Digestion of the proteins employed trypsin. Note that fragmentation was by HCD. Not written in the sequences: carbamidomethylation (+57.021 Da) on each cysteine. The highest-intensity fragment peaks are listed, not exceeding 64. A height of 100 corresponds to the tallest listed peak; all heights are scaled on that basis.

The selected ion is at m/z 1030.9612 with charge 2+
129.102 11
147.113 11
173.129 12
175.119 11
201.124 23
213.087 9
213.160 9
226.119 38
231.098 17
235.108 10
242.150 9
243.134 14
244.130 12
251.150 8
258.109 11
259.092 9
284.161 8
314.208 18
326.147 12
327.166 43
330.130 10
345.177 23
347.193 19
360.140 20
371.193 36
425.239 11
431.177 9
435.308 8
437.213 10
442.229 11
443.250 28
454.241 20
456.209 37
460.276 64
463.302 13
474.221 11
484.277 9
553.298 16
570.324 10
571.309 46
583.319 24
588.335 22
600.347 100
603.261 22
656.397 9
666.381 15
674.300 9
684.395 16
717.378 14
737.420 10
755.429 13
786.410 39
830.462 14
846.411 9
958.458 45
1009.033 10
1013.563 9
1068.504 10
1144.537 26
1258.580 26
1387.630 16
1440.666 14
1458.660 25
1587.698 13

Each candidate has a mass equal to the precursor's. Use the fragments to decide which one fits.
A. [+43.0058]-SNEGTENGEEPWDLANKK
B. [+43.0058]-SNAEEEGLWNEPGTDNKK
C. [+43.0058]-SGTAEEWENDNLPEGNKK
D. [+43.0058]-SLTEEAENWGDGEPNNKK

Option D, [+43.0058]-SLTEEAENWGDGEPNNKK.

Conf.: very strong, 99%
Peaks accounted for: 147.113 y1, 600.347 y5, 786.410 y7, 958.458 y9, 1144.537 y10, 1258.580 y11, 1387.630 y12, 1458.660 y13, 1587.698 y14, 244.130 b2, 345.177 b3, 474.221 b4, 603.261 b5, 674.300 b6, 129.102 y1-18, 583.319 y5-17, 226.119 b2-18, 327.166 b3-18, 456.209 b4-18, 213.087 internal TE-18, 231.098 internal TE, 259.092 internal EE, 326.147 internal PNN, 330.130 internal EEA, 360.140 internal TEE, 431.177 internal TEEA, 454.241 internal PNNK